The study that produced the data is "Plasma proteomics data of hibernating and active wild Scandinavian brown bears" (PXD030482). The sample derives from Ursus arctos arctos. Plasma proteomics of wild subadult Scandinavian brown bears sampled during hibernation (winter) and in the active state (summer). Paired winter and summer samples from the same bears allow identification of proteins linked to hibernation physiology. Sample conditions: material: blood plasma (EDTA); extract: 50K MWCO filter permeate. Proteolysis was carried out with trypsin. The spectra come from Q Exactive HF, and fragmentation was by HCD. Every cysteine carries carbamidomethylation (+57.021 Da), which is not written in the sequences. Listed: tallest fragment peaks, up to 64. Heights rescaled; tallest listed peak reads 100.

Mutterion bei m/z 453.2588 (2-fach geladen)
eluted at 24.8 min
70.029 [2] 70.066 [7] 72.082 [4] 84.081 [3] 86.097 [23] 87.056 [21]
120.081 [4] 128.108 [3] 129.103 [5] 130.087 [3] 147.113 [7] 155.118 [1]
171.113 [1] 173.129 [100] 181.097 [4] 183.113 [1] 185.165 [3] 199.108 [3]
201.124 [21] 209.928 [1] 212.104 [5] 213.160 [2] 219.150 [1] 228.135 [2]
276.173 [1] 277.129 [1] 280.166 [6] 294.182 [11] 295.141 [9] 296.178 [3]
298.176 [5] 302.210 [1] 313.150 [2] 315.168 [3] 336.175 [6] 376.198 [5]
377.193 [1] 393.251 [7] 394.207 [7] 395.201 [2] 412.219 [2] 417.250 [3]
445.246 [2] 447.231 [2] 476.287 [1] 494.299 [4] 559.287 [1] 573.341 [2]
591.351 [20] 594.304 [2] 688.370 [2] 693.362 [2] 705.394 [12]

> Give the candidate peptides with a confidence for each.
SLNPTVFK [0.99]

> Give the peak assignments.
70.066 (P immonium), 72.082 (V immonium), 84.081 (K-NH3 immonium), 86.097 (L/I immonium), 87.056 (N immonium), 120.081 (F immonium), 129.103 (y1-H2O), 130.087 (y1-NH3), 147.113 (y1), 171.113 (internal-PT-CO), 173.129 (a2), 181.097 (internal-PT-H2O), 183.113 (b2-H2O), 199.108 (internal-PT), 201.124 (b2), 212.104 (internal-NP), 228.135 (internal-LN), 276.173 (y2-H2O), 280.166 (internal-PTV-H2O), 294.182 (y2), 295.141 (internal-NPT-H2O), 296.178 (y5 2+), 298.176 (internal-PTV), 313.150 (internal-NPT), 315.168 (b3), 393.251 (y3), 394.207 (b4-H2O), 412.219 (b4), 445.246 (internal-PTVF), 476.287 (y4-H2O), 494.299 (y4), 573.341 (y5-H2O), 591.351 (y5), 688.370 (y6-NH3), 705.394 (y6)

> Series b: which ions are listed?
b2, b3 and b4.

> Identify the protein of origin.
Serpin family G member 1 (SERPING1, A0A452R6N4, Ursus americanus), residues 385 to 392; the same sequence is also encoded elsewhere (other genes: 1).